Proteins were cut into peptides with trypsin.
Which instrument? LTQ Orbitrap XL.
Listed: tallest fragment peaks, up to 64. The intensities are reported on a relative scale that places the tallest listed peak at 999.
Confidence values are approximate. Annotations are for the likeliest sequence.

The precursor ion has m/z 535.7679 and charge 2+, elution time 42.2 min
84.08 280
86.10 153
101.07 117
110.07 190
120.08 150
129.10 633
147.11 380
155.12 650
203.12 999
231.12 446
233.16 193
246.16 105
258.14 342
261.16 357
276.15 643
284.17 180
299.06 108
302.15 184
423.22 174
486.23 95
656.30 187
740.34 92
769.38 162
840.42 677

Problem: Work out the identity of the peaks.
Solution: {"y1": 147.11, "y2": 284.17, "y5": 656.30, "y6": 769.38, "y7": 840.42, "y8(2+)": 486.23, "b2": 231.12, "b3": 302.15, "y1-H2O": 129.10, "a2": 203.12, "imm. K-NH3": 84.08, "imm. L/I": 86.10, "imm. Q": 101.07, "imm. H": 110.07}

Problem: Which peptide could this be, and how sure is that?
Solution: VMAIEQDHK
ID confidence: near certain, 99%
Could also be: nothing close

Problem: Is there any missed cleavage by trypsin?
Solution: No.

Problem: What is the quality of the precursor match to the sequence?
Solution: Against the calculated m/z of 535.7686, the error is -1.3 ppm.

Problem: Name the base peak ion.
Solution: m/z: 203.12 | Ion: a2 | Description: the first 2 residues (VM), charge 1+, minus CO